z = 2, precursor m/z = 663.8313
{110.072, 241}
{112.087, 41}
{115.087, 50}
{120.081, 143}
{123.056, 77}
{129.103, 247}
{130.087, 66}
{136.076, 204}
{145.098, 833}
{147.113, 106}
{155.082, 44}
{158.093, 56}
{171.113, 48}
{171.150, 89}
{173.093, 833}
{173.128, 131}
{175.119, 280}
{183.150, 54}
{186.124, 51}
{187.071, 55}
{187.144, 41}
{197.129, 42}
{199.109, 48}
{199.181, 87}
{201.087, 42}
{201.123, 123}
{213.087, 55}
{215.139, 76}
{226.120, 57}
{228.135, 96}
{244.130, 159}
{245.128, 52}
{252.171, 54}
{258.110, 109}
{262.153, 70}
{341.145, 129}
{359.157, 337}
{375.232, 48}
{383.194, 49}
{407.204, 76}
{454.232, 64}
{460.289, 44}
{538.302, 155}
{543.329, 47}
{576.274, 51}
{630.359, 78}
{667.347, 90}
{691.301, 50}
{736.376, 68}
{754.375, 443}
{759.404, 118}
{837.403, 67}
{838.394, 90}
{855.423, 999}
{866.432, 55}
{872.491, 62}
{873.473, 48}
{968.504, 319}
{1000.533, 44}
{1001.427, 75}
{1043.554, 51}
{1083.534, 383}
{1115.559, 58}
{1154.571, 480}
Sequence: TAADITSEYLSR
Probability: 0.99
Mods: none; Calculated mass: 1325.6463 Da; Mass error: +1.3 ppm; Bond coverage: 10 of 11; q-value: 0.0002; Protein match: Glutamyl-tRNA(Gln) amidotransferase subunit A, chloroplastic/mitochondrial (GATA, A0A7H4LPP3); Residues: 61-72; Taxon: Triticum aestivum; Measured neutral mass: 1325.648 Da; Residues the ladder does not order: T1-A2
Matched peaks:
{110.072, 241} none
{112.087, 41} immonium R-NH3
{115.087, 50} none
{120.081, 143} none
{123.056, 77} none
{129.103, 247} none
{130.087, 66} none
{136.076, 204} immonium Y
{145.098, 833} a2
{147.113, 106} none
{155.082, 44} b2-H2O
{158.093, 56} y1-NH3
{171.113, 48} none
{171.150, 89} none
{173.093, 833} b2
{173.128, 131} internal LS-CO
{175.119, 280} y1
{183.150, 54} none
{186.124, 51} none
{187.071, 55} internal AD
{187.144, 41} internal IT-CO
{197.129, 42} internal IT-H2O
{199.109, 48} none
{199.181, 87} none
{201.087, 42} none
{201.123, 123} internal LS
{213.087, 55} none
{215.139, 76} internal IT
{226.120, 57} b3-H2O
{228.135, 96} none
{244.130, 159} b3
{245.128, 52} y2-NH3
{252.171, 54} none
{258.110, 109} internal AAD
{262.153, 70} y2
{341.145, 129} b4-H2O
{359.157, 337} b4
{375.232, 48} y3
{383.194, 49} none
{407.204, 76} none
{454.232, 64} b5-H2O
{460.289, 44} none
{538.302, 155} y4
{543.329, 47} none
{576.274, 51} none
{630.359, 78} none
{667.347, 90} y5
{691.301, 50} none
{736.376, 68} none
{754.375, 443} y6
{759.404, 118} none
{837.403, 67} none
{838.394, 90} y7-NH3
{855.423, 999} y7
{866.432, 55} none
{872.491, 62} none
{873.473, 48} none
{968.504, 319} y8
{1000.533, 44} none
{1001.427, 75} none
{1043.554, 51} none
{1083.534, 383} y9
{1115.559, 58} none
{1154.571, 480} y10

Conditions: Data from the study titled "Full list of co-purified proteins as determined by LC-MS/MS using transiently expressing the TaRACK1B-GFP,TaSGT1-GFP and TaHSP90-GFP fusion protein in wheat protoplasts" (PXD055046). Taxonomy: Triticum aestivum. Conditions of this sample: material: protoplasts; genotype: transient expression of TaSGT1-GFP; treatment: bait TaSGT1-GFP; time: 16 h after transfection; extract: immunoprecipitation eluate. The sample was digested using trypsin. Fragmentation mode: HCD.